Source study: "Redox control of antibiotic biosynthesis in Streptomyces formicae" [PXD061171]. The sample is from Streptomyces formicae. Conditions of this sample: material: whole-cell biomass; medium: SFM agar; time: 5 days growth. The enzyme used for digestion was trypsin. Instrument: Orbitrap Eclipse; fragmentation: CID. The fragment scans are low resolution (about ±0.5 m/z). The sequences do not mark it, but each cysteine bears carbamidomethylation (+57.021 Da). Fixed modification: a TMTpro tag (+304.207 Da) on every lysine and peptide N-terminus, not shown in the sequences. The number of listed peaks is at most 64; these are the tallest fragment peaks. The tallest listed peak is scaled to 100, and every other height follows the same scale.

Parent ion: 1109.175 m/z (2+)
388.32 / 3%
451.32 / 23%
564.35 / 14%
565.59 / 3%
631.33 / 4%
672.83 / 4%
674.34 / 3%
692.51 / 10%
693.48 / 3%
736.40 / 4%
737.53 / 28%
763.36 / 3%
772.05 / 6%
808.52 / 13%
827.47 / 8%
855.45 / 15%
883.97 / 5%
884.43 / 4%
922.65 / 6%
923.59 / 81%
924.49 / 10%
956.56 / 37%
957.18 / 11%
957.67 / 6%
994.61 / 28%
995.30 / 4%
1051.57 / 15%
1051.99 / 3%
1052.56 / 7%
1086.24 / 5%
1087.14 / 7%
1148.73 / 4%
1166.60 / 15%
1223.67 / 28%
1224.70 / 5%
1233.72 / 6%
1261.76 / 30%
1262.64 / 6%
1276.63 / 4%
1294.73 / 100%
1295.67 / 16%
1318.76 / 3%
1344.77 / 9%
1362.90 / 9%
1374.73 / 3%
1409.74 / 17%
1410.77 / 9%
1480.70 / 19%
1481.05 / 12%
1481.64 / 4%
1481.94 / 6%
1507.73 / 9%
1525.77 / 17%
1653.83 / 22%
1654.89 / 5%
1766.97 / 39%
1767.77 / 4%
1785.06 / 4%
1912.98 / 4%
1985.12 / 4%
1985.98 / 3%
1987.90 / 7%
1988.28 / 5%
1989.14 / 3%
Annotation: 451.32: y1 +K | 564.35: y2 +L | 692.51: y3 +Q | 855.45: y4 +Y | 956.56: y5 +T | 1166.60: y7 +PI | 1223.67: y8 +G | 1294.73: y9 +A | 1409.74: y10 +D | 1480.70: y11 +A | 737.53: b1 +K | 808.52: b2 +A | 923.59: b3 +D | 994.61: b4 +A | 1051.57: b5 +G | 1261.76: b7 +PI | 631.33: b7++ | 1362.90: b8 +T | 1525.77: b9 +Y | 763.36: b9++ | 1653.83: b10 +Q | 827.47: b10++ | 1766.97: b11 +L | 883.97: b11++ | 674.34: y3-H2O | 1276.63: y9-H2O | 1344.77: b8-H2O | 1507.73: b9-H2O | 1233.72: a7 | 693.48: y3 M+1 | 924.49: b3 M+1 | 1224.70: y8 M+1 | 1262.64: b7 M+1 | 1295.67: y9 M+1 | 1410.77: y10 M+1 | 1654.89: b10 M+1
Peptide call: KADAGPITYQLK (prob. 99%)
Modified residues: only the fixed ones
Monoisotopic mass: 2216.3350 Da
Share of listed intensity explained: 83%
Cleavages seen: 10 of 11
From protein: Uncharacterized protein (KY5_6404c, A0A291QIL1)
Position in protein: 111-122
Protein's organism: Streptomyces formicae
Precursor neutral mass: 2216.335 Da